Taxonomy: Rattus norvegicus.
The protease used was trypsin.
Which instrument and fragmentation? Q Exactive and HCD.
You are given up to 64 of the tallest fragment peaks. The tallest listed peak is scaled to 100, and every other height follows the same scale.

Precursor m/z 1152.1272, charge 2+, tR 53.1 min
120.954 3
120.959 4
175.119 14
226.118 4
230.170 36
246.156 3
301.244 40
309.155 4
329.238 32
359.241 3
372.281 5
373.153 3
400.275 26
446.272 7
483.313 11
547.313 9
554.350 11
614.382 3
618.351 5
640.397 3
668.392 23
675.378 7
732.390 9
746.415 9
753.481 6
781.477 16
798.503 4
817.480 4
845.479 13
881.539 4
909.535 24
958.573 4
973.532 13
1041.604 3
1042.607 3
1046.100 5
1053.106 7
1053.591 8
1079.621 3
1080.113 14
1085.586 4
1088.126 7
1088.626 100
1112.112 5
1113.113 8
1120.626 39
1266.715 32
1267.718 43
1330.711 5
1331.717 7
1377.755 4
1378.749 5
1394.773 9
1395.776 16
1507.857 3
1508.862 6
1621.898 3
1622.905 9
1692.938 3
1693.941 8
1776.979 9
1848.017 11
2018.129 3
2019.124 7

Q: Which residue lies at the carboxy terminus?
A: R, that is, arginine.

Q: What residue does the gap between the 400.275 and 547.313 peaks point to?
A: Difference 147.038, in line with methionine (M) with oxidation (residue mass 147.035).

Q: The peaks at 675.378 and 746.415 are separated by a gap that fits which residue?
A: A difference of 71.037 is observed; it matches alanine (A), residue mass 71.037.

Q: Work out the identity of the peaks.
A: {"175.119": "y1", "230.170": "whole tag", "246.156": "y2", "301.244": "a1", "329.238": "b1", "359.241": "y3", "372.281": "a2", "373.153": "int PQM(ox)", "400.275": "b2", "446.272": "y4", "483.313": "b3-CH4SO", "547.313": "b3", "554.350": "b4-CH4SO", "618.351": "b4", "668.392": "b5-CH4SO", "675.378": "y7", "732.390": "b5", "746.415": "y8", "781.477": "b6-CH4SO", "817.480": "a6", "845.479": "b6", "909.535": "b7-CH4SO", "958.573": "y10", "973.532": "b7", "1041.604": "y11-CH4SO", "1042.607": "y11-CH4SO M+1", "1266.715": "y13-CH4SO", "1267.718": "y13-CH4SO M+1", "1330.711": "y13", "1331.717": "y13 M+1", "1394.773": "y14-CH4SO", "1507.857": "y15-CH4SO", "1621.898": "y16-CH4SO", "1692.938": "y17-CH4SO"}

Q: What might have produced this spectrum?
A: (tmt)-VAM(ox)ANIQPQM(ox)LVAGATSIAR (0.99)